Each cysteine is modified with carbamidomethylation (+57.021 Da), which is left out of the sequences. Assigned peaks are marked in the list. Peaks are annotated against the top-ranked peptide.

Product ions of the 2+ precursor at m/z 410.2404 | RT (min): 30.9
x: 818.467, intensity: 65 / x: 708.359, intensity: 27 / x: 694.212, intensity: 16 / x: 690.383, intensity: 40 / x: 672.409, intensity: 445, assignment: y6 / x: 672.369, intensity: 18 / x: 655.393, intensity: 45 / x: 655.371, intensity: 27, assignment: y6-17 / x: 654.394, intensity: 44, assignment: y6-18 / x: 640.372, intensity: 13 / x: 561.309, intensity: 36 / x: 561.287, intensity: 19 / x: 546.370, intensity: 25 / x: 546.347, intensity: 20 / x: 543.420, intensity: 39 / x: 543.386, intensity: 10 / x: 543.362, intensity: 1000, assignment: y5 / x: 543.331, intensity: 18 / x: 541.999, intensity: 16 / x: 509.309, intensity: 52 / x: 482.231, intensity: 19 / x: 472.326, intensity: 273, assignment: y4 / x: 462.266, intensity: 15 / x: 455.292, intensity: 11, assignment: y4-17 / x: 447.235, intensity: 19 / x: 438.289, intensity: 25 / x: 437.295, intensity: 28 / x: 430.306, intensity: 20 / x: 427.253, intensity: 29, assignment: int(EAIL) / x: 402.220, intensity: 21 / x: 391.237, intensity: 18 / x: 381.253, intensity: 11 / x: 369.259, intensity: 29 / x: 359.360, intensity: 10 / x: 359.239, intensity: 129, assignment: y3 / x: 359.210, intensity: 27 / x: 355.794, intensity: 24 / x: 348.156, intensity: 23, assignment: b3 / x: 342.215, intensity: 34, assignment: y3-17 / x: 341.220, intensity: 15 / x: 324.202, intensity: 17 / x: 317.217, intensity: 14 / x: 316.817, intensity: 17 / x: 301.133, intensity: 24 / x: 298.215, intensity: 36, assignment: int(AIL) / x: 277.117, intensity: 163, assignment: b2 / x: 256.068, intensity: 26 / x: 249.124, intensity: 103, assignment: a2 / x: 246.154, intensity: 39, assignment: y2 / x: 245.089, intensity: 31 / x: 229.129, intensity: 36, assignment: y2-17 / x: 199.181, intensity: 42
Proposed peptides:
1. FEAILAR (likely, 80%)
2. FEALIAR (long shot, 15%)
Mass alone cannot separate the I and L versions.
Observed mass: 818.466 Da

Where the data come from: Sample species: Caulobacter vibrioides NA1000. The sample: strain: NA1000; material: whole cells. Peptides were produced with trypsin as the protease. MS instrument: timsTOF Pro.